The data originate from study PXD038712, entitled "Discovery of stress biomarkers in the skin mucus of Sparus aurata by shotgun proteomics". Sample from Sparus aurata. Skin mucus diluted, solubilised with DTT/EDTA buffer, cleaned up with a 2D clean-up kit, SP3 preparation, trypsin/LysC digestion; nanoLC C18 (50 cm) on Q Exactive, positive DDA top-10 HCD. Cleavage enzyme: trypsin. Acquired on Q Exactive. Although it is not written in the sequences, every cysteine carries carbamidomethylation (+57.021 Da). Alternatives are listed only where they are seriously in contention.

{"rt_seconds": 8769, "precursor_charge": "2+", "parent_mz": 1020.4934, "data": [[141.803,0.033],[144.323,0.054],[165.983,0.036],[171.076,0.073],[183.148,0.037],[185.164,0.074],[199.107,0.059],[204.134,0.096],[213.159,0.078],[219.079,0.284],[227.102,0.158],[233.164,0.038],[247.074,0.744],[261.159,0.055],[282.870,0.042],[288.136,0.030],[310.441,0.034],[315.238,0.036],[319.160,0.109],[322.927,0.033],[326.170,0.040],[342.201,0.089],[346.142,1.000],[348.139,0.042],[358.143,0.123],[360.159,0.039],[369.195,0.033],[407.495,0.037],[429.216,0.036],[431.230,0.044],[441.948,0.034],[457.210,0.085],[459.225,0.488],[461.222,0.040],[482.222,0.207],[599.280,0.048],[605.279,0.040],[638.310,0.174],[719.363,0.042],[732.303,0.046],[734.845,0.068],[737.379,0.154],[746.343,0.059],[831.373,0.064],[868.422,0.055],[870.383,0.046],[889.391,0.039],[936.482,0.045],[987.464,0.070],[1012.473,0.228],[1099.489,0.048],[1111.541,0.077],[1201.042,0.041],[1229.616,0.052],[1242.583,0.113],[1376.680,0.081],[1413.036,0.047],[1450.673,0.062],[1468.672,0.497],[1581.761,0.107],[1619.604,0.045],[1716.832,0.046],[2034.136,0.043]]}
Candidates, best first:
1) DMVILPEMVGSMVGVYN[Deamidated]GK | 99%
PTMs: deamidation on N17 | Calculated mass: 2038.9778 Da | Precursor mass error: -2.7 ppm | Bonds covered: 13 of 18 | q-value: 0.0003 | From protein: 40S ribosomal protein S15 (RPS15, A0A671UJX3) | Order not shown by the fragments: D1-M2, P6-E7, G10-S11, G14-V15, G18-K19
Peak identities: 204.134: y2+, 319.160: y3+, 482.222: y4+, 638.310: y6+, 737.379: y7+, 868.422: y8+, 1012.473: y10+, 1111.541: y11+, 1242.583: y12+, 1468.672: y14+, 734.845: y14++, 1581.761: y15+, 247.074: b2+, 346.142: b3+, 459.225: b4+, 1450.673: y14-H2O+, 219.079: a2+, 431.230: a4+, 185.164: int VI-CO, 199.107: int PE-CO, 213.159: int VI, 227.102: int PE, 288.136: int MVG, 358.143: int PEM, 360.159: int EMV, 457.210: int PEMV